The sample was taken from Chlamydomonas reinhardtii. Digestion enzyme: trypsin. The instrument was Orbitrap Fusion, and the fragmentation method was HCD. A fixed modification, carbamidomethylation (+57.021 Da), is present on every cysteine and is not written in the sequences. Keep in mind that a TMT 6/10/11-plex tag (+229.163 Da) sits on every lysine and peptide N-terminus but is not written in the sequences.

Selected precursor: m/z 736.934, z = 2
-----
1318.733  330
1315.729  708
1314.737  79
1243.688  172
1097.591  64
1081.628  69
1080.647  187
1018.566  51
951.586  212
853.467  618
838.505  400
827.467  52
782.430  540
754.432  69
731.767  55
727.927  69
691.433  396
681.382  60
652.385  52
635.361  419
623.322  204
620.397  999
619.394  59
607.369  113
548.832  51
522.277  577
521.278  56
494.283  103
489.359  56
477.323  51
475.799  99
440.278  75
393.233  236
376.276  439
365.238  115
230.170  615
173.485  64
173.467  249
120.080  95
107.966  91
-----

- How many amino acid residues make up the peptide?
  Peptide length = 8 residues.

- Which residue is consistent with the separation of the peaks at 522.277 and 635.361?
  The residue mass of leucine or isoleucine (L/I) is 113.084, which matches the gap of 113.084.

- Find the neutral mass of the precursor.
  1471.853 Da, where the mass equals 2 times (m/z − 1.00728).

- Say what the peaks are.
  y1+ +K: 376.276
y3+ +PF: 620.397
y4+ +A: 691.433
y5+ +F: 838.505
y6+ +I: 951.586
b1+ +Y: 393.233
b2+ +E: 522.277
b3+ +I: 635.361
b4+ +F: 782.430
b5+ +A: 853.467
b7+ +PF: 1097.591
a1+: 365.238
a2+: 494.283
a3+: 607.369
a4+: 754.432
prec-H2O++: 727.927
imm. F: 120.080
tag ion: 230.170

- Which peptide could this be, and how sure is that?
  YEIFAPFK
Assignment confidence: 99%

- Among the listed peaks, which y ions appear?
  y1, y3, y4, y5 and y6.

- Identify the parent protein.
  Pherophorin domain-containing protein (CHLRE_06g258800v5, A0A2K3DMI5), residues 1105 to 1112; it is shared, with other genes numbering 1.

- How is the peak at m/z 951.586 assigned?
  m/z 951.586 is assigned as y6+, that is, the last 6 residues (IFAPFK), charge 1+.